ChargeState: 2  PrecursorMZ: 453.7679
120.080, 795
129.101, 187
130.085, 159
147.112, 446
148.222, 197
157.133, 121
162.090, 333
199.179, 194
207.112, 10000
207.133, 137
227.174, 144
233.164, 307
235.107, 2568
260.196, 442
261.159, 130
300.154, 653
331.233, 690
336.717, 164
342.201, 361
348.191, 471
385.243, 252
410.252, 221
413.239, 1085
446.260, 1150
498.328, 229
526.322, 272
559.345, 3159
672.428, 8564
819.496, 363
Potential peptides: {"SFLLDALK": "99%"}
Error: -1.1 ppm
Share of listed intensity explained: 95%
Cleavage: one end was not made by the enzyme
Stretches of unproven order: none
Identified fragments:
mz,ion
147.11,y1
260.20,y2
331.23,y3
446.26,y4
559.35,y5
672.43,y6
336.72,y6 2+
819.50,y7
410.25,y7 2+
235.11,b2
348.19,b3
129.10,y1-H2O
130.09,y1-NH3
207.11,a2
199.18,int. LL-CO
227.17,int. LL
233.16,int. FL-CO
261.16,int. FL
300.15,int. LDA
342.20,int. LLD
413.24,int. LLDA
120.08,imm(F)

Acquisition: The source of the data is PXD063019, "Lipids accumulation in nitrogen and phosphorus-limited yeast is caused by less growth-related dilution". Species in the dataset: Yarrowia lipolytica and Rhodotorula toruloides. Recorded for this sample: strain: IFO0880; material: cells; method: label-free data-dependent acquisition, Orbitrap Fusion Lumos. Peptides were generated by digestion with trypsin. The technique used to fragment the peptides was HCD.